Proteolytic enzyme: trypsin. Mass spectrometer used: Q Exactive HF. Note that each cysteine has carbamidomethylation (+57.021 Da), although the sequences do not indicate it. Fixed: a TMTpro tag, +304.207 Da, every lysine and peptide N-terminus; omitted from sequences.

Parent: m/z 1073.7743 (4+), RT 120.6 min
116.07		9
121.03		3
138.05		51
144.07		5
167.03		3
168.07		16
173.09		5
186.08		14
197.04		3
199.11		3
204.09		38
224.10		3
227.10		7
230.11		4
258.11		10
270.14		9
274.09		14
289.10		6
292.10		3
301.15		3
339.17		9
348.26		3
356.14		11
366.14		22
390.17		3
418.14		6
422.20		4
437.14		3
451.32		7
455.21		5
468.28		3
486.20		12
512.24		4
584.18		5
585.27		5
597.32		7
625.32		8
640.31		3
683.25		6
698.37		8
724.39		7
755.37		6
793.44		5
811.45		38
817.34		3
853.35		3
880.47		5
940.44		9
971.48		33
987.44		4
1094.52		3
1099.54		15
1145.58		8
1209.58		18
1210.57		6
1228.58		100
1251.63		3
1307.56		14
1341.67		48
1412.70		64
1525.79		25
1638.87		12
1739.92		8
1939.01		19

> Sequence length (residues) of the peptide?
35 residues.

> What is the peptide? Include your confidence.
YETLCQELALITQAVQSEM(ox)LETIPEEVGIVM(ox)S(ph)PGP [near certain]

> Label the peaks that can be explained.
b7+ = 1228.58, b9+ = 1412.70, b8+ = 1341.67, b4+ = 811.45, b5+ = 971.48, b10+ = 1525.79, b14+ = 1939.01, y12-H3PO4+ = 1209.58, b6+ = 1099.54, y12+ = 1307.56, b11+ = 1638.87, y5-H3PO4+ = 486.20, internal-PEE = 356.14, internal-QE = 258.11, y4-H3PO4+ = 339.17, y3+ = 270.14, y1+ = 116.07, b3+ = 698.37, b12+ = 1739.92, internal-PEEVGI = 625.32, b2+ = 597.32, internal-PE = 227.10, internal-CQE = 418.14, y8-H3PO4+ = 755.37, internal-CQ = 289.10, b7-H2O+ = 1210.57, y6+ = 683.25, y6-H3PO4+ = 585.27, y5+ = 584.18, internal-PEEV = 455.21, b4-H2O+ = 793.44, y2+ = 173.09, internal-PEEVG = 512.24, internal-TQ = 230.11, b1+ = 468.28, y8+ = 853.35, y4+ = 437.14, internal-PE-CO = 199.11, internal-EM(ox)L = 390.17, internal-TQA = 301.15

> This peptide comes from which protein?
AMP deaminase 2 (Ampd2, Q02356), residues 790 to 824.

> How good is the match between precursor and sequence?
By calculation the m/z is 1073.7714, which means an error of +2.7 ppm.

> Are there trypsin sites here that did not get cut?
No.